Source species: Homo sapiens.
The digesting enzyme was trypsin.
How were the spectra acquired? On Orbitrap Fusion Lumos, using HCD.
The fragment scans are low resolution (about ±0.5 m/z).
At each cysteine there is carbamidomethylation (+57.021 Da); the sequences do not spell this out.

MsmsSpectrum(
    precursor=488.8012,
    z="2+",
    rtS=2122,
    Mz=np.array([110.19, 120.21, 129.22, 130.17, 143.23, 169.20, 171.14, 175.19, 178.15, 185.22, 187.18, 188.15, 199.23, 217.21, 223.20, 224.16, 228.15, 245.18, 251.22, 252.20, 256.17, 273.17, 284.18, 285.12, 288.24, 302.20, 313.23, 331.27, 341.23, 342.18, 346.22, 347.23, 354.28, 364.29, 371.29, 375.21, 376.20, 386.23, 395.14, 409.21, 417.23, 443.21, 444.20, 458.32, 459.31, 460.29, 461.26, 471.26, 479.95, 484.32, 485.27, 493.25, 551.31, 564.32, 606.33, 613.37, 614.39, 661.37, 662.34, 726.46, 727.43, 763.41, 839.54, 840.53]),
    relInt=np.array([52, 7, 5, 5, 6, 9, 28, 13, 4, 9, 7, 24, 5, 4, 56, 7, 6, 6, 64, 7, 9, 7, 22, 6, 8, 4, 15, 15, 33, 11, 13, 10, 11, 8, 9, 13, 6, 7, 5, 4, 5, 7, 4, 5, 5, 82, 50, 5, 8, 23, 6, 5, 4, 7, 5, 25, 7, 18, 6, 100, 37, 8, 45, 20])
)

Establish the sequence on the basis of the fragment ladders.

At charge 2+, a precursor m/z of 488.8012 gives a neutral mass of 975.588 Da.

The y-ion series, read from the C-terminus, with a start of 19.018 (water plus a proton):
y1 175.19: +156.17 = R
y3 371.29: +196.10 = a gap that may be P + V (this step gives no order)
y4 484.32: +113.03 = L/I
y5 613.37: +129.05 = E
y6 726.46: +113.09 = L/I
y7 839.54: +113.08 = L/I
The last y ion falls 137.06 short of MH+, which corresponds to H

Stepping through the b ions from the N-terminus, beginning from a proton (1.007):
b2 251.22: +250.21 = a gap that may be H + L/I, or S + Y (this step gives no order)
b3 364.29: +113.07 = L/I
b4 493.25: +128.96 = E
b5 606.33: +113.08 = L/I
The whole peptide (MH+ - H2O) lies 352.25 above the last b ion, matching residues left unassigned

These steps get as far as HLLEL<gap 196.10>R, leaving the gaps open. L is written for L/I.

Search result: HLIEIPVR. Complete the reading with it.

196.10 Da is PV, whose residues add up to 196.121.
Peptide mass: 975.587 Da (calculated).

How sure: 99%
Fragment ions: 175.19 = y1, 371.29 = y3, 484.32 = y4, 613.37 = y5, 726.46 = y6, 839.54 = y7, 251.22 = b2, 364.29 = b3, 493.25 = b4, 606.33 = b5, 256.17 = y2-H2O, 354.28 = y3-NH3, 346.22 = b3-H2O, 223.20 = a2, 479.95 = prec-H2O 2+, 485.27 = y4 M+1, 614.39 = y5 M+1, 727.43 = y6 M+1, 840.53 = y7 M+1